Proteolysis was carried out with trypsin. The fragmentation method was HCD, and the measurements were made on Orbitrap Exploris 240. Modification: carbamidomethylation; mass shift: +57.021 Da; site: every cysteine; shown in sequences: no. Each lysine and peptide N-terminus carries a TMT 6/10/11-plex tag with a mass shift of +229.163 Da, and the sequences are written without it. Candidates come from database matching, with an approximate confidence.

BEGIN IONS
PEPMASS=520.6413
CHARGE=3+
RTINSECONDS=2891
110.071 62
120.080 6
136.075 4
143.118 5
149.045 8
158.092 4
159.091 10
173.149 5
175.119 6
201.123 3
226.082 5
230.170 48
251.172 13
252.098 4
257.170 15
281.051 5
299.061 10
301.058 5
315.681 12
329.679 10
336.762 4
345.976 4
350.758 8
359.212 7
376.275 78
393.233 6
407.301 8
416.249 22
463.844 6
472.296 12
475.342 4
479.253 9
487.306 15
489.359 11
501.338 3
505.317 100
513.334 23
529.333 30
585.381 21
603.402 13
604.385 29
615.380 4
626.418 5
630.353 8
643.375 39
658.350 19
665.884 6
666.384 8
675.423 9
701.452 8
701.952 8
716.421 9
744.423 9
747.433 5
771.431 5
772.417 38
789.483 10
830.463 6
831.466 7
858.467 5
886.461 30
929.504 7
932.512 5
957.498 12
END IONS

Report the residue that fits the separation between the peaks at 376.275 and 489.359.
Delta = 113.084; match: leucine or isoleucine (L/I) (residue mass 113.084).

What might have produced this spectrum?
YQHLWNIK
P(correct): 99%

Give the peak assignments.
110.07 is imm(H), 136.08 is imm(Y), 159.09 is imm(W), 230.17 is intact tag, 329.68 is b3^2, 376.28 is y1, 393.23 is b1, 489.36 is y2, 603.40 is y3, 630.35 is a3, 658.35 is b3, 771.43 is b4, 789.48 is y4
Likely interfering peptide: WLNENAVEK (3+), giving 505.32 is y2, 529.33 is b2, 604.39 is y3, 643.38 is b3, 675.42 is y4, 772.42 is b4, 886.46 is b5, 957.50 is b6